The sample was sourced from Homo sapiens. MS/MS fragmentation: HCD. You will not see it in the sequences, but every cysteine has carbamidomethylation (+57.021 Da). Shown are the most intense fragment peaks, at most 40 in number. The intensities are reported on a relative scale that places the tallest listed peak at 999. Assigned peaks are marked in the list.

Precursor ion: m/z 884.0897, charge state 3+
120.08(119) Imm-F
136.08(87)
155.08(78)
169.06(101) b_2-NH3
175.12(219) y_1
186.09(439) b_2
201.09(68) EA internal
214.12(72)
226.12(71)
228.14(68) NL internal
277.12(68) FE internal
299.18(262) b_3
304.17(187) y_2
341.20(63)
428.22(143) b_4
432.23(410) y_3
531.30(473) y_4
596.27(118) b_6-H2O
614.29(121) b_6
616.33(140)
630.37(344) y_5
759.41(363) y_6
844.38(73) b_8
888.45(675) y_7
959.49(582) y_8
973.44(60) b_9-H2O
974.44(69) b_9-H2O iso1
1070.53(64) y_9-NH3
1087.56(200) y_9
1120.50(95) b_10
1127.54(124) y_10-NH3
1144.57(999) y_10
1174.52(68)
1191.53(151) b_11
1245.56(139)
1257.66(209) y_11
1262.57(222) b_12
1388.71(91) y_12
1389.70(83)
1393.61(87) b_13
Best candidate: ANLEGEETFEAAMLGQAEEVVQER
Estimated confidence: very high, 99%
Other contenders: -
Molecular formula: C111H176N30O43S
Explained intensity: 90%
Cleavages seen: 19 of 23
Protein match: T-complex protein 1 subunit alpha (TCP1, P17987)
Protein positions: 332-355
Taxon: Homo sapiens
Measured neutral mass: 2649.247 Da
Order not fixed by the main ion series: A1-N2, G5-E6, E7-T8, F9-E10